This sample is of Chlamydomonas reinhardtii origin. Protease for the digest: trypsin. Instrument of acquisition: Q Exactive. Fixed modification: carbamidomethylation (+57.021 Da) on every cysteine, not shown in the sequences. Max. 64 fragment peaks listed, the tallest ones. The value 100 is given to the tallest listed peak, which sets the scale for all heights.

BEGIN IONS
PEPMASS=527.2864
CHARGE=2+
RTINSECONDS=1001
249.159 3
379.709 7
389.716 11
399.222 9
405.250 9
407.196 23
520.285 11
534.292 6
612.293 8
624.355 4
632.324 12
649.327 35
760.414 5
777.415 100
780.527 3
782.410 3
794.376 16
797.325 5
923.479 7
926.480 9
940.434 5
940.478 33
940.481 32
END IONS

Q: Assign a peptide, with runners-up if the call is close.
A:
  LYKEIMEK 0.99

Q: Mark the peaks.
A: {"249.159": "a2", "389.716": "b6(2+)", "405.250": "b3", "407.196": "y3", "520.285": "y4", "534.292": "b4", "649.327": "y5", "760.414": "b6-18", "777.415": "y6", "940.481": "y7"}

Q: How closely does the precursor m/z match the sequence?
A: The calculated m/z equals 527.2861; accordingly, the error equals +0.6 ppm.

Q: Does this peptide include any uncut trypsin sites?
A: 1, namely after K3.

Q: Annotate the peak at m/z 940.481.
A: The peak at m/z 940.481 is assigned to y7, which represents the last 7 residues (YKEIMEK), charge 1+.

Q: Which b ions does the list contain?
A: b3, b4 and b6.